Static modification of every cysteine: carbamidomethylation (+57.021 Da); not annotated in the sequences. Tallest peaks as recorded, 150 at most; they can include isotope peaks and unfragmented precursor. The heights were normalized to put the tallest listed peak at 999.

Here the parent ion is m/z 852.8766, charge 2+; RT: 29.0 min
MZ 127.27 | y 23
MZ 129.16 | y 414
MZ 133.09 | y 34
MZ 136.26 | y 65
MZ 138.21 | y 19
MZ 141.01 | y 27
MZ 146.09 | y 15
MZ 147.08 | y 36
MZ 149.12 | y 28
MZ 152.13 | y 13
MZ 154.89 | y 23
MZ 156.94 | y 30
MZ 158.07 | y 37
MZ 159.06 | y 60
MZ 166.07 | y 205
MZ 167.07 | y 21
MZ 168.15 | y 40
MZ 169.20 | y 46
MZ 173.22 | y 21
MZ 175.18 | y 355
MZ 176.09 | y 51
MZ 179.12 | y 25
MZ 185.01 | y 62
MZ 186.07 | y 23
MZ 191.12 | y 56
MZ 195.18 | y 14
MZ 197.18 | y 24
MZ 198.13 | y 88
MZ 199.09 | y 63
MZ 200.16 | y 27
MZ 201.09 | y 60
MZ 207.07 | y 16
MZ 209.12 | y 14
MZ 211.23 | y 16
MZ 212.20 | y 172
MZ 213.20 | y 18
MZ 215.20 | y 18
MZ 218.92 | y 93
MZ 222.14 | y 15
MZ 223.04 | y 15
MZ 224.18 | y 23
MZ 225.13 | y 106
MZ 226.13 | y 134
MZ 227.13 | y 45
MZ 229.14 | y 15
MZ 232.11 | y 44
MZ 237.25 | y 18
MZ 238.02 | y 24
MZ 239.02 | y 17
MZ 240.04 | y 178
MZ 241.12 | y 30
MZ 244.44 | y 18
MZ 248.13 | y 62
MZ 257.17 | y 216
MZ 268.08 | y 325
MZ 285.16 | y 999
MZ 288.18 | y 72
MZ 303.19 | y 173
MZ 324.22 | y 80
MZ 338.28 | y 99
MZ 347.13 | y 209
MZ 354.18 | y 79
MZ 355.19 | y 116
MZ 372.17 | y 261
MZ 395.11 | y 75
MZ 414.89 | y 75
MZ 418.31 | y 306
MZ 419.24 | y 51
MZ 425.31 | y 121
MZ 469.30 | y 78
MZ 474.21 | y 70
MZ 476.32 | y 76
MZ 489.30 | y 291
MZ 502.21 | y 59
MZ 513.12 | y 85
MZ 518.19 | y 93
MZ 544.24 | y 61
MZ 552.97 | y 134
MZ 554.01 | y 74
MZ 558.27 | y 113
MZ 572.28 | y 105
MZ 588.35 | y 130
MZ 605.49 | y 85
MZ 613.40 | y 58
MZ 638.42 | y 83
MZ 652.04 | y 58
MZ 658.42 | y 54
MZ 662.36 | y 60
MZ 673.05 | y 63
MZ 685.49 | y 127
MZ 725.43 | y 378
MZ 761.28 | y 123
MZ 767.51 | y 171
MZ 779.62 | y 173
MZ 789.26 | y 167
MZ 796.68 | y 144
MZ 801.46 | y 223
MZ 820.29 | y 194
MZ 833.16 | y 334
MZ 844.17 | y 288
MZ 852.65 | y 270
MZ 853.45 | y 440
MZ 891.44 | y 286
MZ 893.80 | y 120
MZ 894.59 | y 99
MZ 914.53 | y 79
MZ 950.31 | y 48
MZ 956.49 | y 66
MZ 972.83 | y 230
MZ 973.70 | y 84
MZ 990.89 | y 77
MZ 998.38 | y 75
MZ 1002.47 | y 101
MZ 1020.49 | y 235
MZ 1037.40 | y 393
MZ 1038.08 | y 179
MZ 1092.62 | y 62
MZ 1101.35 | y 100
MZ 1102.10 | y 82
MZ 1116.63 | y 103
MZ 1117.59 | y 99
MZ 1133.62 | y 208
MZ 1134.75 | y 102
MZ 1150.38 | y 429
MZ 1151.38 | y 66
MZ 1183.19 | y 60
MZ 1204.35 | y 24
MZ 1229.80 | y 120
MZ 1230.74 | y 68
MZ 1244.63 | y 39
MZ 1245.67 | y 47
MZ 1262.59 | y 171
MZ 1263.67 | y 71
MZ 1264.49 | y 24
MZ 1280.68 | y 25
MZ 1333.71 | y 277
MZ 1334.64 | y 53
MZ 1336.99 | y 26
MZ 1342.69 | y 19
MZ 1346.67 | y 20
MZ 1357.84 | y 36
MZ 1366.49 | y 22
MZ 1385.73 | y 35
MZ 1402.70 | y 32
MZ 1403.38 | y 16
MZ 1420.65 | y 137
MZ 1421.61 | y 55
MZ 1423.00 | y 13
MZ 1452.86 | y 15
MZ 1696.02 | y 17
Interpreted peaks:
175.18: y1
418.31: y3
662.36: y5
820.29: y7
891.44: y8
1020.49: y9
1133.62: y10
1262.59: y11
1333.71: y12
1420.65: y13
779.62: y14++
285.16: b2
372.17: b3
572.28: b5
685.49: b6
956.49: b9
158.07: y1-NH3
1002.47: y9-H2O
1116.63: y10-NH3
1244.63: y11-H2O
1245.67: y11-NH3
1402.70: y13-H2O
354.18: b3-H2O
355.19: b3-NH3
425.31: b4-H2O
257.17: a2
544.24: a5
844.17: p-H2O++
419.24: y3 isotope
1134.75: y10 isotope
1263.67: y11 isotope
1334.64: y12 isotope
1421.61: y13 isotope
Leading candidate: FHSAELEAASEDNER (0.99)
PTMs: none
Chemical formula: C70H105N21O29
Calculated monoisotopic mass: 1703.7387 Da
Precursor error: -0.0 ppm
Matched intensity: 35%
Protein match: Phosphatidylserine decarboxylase proenzyme (psd, A0QQS6)
Residues: 138-152
Measured neutral mass: 1703.739 Da

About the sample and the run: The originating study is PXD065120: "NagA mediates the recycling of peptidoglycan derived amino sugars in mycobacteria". organism=Mycolicibacterium smegmatis. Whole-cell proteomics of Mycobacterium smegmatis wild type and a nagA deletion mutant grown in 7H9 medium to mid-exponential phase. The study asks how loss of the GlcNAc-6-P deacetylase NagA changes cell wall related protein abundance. The sample: material: whole cells; medium: Middlebrook 7H9; time: mid-exponential phase (OD600 0.8); genotype: wild type. enzyme=trypsin. Run on Orbitrap Fusion. Fragment masses are of low resolution, good to about 0.5 m/z.